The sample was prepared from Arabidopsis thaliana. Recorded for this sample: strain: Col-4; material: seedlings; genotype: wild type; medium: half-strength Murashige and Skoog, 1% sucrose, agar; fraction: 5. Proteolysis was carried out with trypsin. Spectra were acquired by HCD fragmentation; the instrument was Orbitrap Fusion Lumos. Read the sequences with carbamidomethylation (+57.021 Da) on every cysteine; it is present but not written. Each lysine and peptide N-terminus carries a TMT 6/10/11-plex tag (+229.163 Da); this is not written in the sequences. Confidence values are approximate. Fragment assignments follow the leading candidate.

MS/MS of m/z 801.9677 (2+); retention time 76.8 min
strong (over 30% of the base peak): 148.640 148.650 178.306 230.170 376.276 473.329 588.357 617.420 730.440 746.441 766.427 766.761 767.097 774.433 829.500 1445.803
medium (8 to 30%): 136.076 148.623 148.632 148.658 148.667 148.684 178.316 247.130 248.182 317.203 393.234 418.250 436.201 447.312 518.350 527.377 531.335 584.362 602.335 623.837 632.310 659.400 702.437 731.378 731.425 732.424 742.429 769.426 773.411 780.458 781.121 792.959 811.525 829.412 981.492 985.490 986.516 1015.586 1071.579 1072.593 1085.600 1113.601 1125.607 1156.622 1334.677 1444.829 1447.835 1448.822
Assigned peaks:
mz,ion
376.276,y1 +K
447.312,y2 +A
518.350,y3 +A
617.420,y4 +V
829.500,y6 +PD
1015.586,y7 +W
1072.593,y8 +G
317.203,b1 +S
418.250,b2 +T
531.335,b3 +L
588.357,b4 +G
774.433,b5 +W
986.516,b7 +PD
1156.622,b9 +VA
746.441,a5
792.959,precursor-18(2+)
230.170,intact tag
Top candidate: STLGWPDVAAK
Est. probability: 99%
Modifications: only the fixed ones
Theoretical neutral mass: 1601.9183 Da
Cleavages seen: 9 of 10